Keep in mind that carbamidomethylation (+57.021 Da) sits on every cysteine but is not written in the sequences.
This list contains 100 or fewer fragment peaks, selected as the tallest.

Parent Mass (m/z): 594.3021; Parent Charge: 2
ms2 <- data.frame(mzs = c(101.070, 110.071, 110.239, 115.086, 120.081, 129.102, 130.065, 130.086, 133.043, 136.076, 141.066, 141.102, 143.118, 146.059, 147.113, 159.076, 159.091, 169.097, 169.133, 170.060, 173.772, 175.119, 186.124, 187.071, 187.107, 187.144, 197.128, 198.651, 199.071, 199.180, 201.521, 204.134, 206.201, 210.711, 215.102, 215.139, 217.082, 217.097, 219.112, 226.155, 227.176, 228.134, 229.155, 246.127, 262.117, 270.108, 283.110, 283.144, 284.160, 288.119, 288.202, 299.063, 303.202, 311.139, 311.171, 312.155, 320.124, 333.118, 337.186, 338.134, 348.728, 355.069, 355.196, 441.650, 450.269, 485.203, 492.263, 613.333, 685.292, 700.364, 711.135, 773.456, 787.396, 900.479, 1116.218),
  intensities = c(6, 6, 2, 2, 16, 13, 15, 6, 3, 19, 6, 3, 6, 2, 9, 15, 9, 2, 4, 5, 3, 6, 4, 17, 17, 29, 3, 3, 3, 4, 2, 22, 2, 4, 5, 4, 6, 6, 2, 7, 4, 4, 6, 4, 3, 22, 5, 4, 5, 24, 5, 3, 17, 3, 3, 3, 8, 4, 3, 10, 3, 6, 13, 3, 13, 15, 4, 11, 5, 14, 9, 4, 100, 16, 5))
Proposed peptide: ADTISSYFVGK (prob. 0.99)
Elemental formula: C54H82N12O18; Precursor mass error: +2.2 ppm; Backbone bonds with an ion: 9 of 10; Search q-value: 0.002; Residues whose order the peaks leave open: A1-D2
Annotation:
m/z 147.113: y1
m/z 204.134: y2
m/z 303.202: y3
m/z 450.269: y4
m/z 613.333: y5
m/z 700.364: y6
m/z 787.396: y7
m/z 900.479: y8
m/z 187.071: b2
m/z 288.119: b3
m/z 129.102: y1-H2O
m/z 130.086: y1-NH3
m/z 186.124: y2-H2O
m/z 187.107: y2-NH3
m/z 492.263: y9-H2O++
m/z 270.108: b3-H2O
m/z 159.076: a2
m/z 187.144: internal TI-CO
m/z 197.128: internal TI-H2O
m/z 199.071: internal DT-H2O
m/z 215.139: internal TI
m/z 217.082: internal DT
m/z 283.144: internal YF-CO
m/z 311.139: internal YF
m/z 320.124: internal SSY-H2O
m/z 338.134: internal SSY
m/z 485.203: internal SSYF
m/z 120.081: F immonium
m/z 136.076: Y immonium

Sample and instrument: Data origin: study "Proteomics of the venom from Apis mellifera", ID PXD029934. Sample species: Apis mellifera. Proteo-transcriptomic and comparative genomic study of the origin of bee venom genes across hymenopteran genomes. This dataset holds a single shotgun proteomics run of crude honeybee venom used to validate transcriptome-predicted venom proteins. Recorded for this sample: material: crude venom. Proteins were proteolysed with trypsin. The peptides were measured on Q Exactive HF-X.